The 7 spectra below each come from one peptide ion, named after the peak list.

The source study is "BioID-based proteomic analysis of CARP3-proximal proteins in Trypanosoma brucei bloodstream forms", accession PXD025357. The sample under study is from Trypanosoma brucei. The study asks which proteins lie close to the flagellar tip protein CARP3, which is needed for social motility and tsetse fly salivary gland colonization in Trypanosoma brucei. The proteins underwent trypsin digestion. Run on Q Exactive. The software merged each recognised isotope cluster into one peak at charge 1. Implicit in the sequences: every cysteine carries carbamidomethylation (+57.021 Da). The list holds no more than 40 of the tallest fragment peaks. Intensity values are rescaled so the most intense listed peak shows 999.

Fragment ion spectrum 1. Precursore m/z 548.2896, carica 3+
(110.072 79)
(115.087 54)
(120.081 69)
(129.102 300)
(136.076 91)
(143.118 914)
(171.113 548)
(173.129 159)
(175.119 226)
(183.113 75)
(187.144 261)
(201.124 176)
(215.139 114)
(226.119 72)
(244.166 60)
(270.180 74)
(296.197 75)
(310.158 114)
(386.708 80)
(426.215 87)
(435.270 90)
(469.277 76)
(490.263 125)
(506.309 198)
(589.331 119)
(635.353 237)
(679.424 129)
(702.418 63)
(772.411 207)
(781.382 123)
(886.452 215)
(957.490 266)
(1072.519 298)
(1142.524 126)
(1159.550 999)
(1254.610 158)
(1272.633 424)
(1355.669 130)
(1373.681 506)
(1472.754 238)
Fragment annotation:
110.072 → immonium H
120.081 → immonium F
143.118 → a2+
171.113 → b2+
173.129 → int(VT-CO)
175.119 → y1+
183.113 → int(VT-H2O)
187.144 → int(TL-CO)
201.124 → int(VT)
215.139 → int(TL)
270.180 → b3+
386.708 → y6++
435.270 → y3+
506.309 → y4+
635.353 → y5+
772.411 → y6+
886.452 → y7+
957.490 → y8+
1072.519 → y9+
1142.524 → y10-NH3+
1159.550 → y10+
1272.633 → y11+
1355.669 → b13+
1373.681 → y12+
1472.754 → y13+
Call: AVVTLSDANHEAFLR, probability 99%

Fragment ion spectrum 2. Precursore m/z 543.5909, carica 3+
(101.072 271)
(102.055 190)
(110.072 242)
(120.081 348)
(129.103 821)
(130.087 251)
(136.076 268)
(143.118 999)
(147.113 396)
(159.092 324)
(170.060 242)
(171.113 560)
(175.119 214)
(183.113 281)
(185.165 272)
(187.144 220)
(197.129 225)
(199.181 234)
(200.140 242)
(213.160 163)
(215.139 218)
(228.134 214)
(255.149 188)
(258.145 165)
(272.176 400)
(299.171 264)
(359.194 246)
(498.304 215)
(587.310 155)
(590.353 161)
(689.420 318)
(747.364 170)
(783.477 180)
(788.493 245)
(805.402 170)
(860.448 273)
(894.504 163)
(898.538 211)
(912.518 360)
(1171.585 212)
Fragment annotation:
110.072 → immonium H
129.103 → y1-H2O+
130.087 → y1-NH3+
147.113 → y1+
159.092 → immonium W
272.176 → a2+
359.194 → y3+
894.504 → y8+
Call: WICCDLIHTAPDK, probability 90%

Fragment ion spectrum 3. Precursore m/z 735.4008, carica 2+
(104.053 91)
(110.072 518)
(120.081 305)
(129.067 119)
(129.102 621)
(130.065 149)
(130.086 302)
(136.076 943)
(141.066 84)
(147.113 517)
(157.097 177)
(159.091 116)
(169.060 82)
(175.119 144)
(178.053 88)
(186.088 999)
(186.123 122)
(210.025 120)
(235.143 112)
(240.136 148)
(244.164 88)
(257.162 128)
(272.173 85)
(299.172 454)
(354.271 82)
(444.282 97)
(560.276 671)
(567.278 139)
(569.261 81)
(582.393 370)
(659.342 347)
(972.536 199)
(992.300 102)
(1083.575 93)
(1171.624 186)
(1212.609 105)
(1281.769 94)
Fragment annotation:
129.102 → y1-H2O+
130.086 → y1-NH3+
147.113 → y1+
169.060 → b2-NH3+
186.088 → b2+
299.172 → b3+
444.282 → y4+
972.536 → y9+
1083.575 → y10-NH3+
1171.624 → y11+
Call: ANIAQGIDKDSPLK, probability 90%

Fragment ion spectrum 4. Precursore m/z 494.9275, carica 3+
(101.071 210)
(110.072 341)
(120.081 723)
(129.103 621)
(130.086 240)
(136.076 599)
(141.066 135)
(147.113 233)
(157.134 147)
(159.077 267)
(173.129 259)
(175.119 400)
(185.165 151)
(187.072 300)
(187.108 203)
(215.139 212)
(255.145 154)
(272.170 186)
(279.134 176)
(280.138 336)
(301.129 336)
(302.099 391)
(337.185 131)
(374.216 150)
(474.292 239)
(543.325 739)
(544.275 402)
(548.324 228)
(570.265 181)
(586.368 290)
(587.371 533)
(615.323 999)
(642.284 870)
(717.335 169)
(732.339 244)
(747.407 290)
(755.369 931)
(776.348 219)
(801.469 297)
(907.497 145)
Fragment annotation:
175.119 → y1+
255.145 → y2-NH3+
272.170 → y2+
615.323 → y6+
642.284 → b6+
755.369 → b7+
Call: RPTGDDLIAASNPR, probability 90%

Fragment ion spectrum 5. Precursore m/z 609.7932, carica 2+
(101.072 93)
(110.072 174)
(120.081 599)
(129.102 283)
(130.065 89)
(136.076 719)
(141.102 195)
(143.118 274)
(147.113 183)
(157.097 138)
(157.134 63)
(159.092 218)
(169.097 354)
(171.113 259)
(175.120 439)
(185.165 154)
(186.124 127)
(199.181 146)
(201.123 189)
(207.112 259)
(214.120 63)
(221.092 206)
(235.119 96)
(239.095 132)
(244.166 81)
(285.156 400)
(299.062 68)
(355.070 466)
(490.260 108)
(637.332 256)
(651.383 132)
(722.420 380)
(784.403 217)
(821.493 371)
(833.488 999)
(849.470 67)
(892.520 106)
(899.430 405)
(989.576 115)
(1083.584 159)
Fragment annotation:
120.081 → immonium F
136.076 → immonium Y
175.120 → y1+
221.092 → b2+
490.260 → y4+
637.332 → y5+
784.403 → y6+
899.430 → y7+
Call: YGVDFFISDR, probability 99%

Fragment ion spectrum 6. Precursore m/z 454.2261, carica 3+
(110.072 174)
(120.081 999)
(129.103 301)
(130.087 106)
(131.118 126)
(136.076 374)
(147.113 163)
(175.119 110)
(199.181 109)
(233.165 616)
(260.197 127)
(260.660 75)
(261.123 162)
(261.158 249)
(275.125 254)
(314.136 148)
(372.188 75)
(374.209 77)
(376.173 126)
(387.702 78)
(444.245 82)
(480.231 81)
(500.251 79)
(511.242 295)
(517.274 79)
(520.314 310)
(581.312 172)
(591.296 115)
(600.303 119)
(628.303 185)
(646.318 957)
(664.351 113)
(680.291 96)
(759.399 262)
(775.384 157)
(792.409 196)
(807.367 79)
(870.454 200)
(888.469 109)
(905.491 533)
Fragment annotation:
110.072 → immonium H
129.103 → y1-H2O+
130.087 → y1-NH3+
136.076 → immonium Y
147.113 → y1+
260.197 → y2+
260.660 → y4++
275.125 → b2+
376.173 → b3+
520.314 → y4+
Call: HHTYSTNPYIK, probability 99%

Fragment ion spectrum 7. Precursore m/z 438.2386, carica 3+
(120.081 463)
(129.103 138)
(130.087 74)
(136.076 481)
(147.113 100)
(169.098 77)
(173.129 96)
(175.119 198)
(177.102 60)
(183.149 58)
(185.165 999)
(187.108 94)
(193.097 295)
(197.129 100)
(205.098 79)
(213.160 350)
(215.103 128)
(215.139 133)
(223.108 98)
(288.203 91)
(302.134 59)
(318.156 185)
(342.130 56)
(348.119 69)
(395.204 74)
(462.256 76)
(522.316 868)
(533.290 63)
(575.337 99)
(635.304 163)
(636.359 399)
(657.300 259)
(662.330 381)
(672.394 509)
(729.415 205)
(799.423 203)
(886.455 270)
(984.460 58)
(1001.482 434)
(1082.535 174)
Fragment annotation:
136.076 → immonium Y
175.119 → y1+
185.165 → a2+
187.108 → int(VD-CO)
213.160 → b2+
215.103 → int(VD)
288.203 → y2+
302.134 → int(VDS)
522.316 → y4+
636.359 → y5+
799.423 → y6+
886.455 → y7+
984.460 → y8-NH3+
1001.482 → y8+
1082.535 → y9-H2O+
Call: VLVDSYNPHIR, probability 99%